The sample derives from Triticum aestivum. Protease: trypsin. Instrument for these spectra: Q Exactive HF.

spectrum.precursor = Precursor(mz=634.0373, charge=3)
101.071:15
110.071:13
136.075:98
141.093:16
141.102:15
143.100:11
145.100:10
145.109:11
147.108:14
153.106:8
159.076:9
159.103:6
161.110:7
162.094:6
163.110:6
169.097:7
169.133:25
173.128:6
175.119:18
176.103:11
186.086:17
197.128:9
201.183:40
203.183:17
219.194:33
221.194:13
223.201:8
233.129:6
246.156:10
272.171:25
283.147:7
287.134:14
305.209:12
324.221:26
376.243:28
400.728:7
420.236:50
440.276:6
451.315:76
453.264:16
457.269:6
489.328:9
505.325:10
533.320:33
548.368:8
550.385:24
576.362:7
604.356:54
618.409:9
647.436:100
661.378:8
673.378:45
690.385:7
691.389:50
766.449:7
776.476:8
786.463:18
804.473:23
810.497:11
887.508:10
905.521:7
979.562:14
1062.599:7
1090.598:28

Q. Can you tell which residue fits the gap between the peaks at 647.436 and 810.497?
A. The spacing comes out at 163.061. That corresponds to tyrosine (Y), residue mass 163.063.

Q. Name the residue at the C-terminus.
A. Lysine, written K.

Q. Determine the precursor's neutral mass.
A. 1899.090 Da, from (m/z − 1.00728) × 3.

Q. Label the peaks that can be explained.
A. 451.315 = y1 +K[+304.2054] | 550.385 = y2 +V | 647.436 = y3 +P | 324.221 = y3++ | 810.497 = y4 +Y | 420.236 = b1 +[+304.2054]-D | 533.320 = b2 +L | 604.356 = b3 +A | 691.389 = b4 +S | 804.473 = b5 +I | 905.521 = b6 +T | 1090.598 = b8 +GQ | 673.378 = b4-H2O | 786.463 = b5-H2O | 887.508 = b6-H2O | 505.325 = a2 | 576.362 = a3 | 776.476 = a5 | 1062.599 = a8 | 159.076 = int(AS) | 169.133 = int(PV-CO) | 186.086 = int(GQ) | 197.128 = int(PV) | 287.134 = int(TGQ) | 101.071 = imm. Q | 136.075 = imm. Y | 305.209 = tag ion

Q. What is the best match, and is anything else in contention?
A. [+304.2054]-DLASITGQYPVK[+304.2054] - firm